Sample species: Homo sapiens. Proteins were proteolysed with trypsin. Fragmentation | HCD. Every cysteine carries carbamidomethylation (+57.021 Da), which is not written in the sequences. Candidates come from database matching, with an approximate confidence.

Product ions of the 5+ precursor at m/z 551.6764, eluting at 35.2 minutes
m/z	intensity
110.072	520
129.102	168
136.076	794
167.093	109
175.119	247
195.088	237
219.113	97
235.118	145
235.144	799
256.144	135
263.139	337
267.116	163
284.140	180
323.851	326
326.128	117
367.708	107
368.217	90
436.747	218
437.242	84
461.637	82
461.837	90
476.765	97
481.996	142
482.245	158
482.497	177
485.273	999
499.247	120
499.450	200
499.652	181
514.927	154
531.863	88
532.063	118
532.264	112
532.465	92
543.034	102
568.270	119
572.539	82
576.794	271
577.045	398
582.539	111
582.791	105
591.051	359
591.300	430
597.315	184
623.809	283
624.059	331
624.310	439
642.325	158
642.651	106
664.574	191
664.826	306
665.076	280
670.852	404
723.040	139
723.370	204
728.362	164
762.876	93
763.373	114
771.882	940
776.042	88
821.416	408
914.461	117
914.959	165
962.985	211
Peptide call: VYMGHGGKPWVSDFSHPHYLAGRR
Posterior probability: 0.99
Bond coverage: 14 of 23; Source protein: Cytosolic non-specific dipeptidase (CNDP2, Q96KP4); Position in protein: 376-399; Stretches of unproven order: M3-H5, G6-K8, S15-H16, Y19-R23
Identified fragments: y8²⁺ = 485.273, y13²⁺ = 771.882, a2 = 235.144, imm(Y) = 136.076, imm(H) = 110.072, y14²⁺ = 821.416, y11²⁺ = 670.852, b2 = 263.139, y8³⁺ = 323.851, y1 = 175.119, internal GH = 195.088, y7²⁺ = 436.747, y16²⁺ = 962.985, y19³⁺ 13C = 723.370, y22⁵⁺ 13C = 499.450, y10²⁺ = 597.315, y22⁵⁺ 13C2 = 499.652, internal PW = 284.140, y15²⁺ 13C = 914.959, y12²⁺ = 728.362, y16³⁺ = 642.325, y13³⁺ = 514.927, internal HP = 235.118, y19³⁺ = 723.040, internal PW-CO = 256.144, y22⁵⁺ = 499.247, y23⁵⁺ 13C = 532.063, y15²⁺ = 914.461, internal MGH = 326.128, y13-NH3²⁺ = 763.373, y23⁵⁺ 13C2 = 532.264, internal GH-CO = 167.093, y8-NH3²⁺ = 476.765, y13-H2O²⁺ = 762.876, y23⁵⁺ 13C3 = 532.465, y6²⁺ = 368.217, y23⁵⁺ = 531.863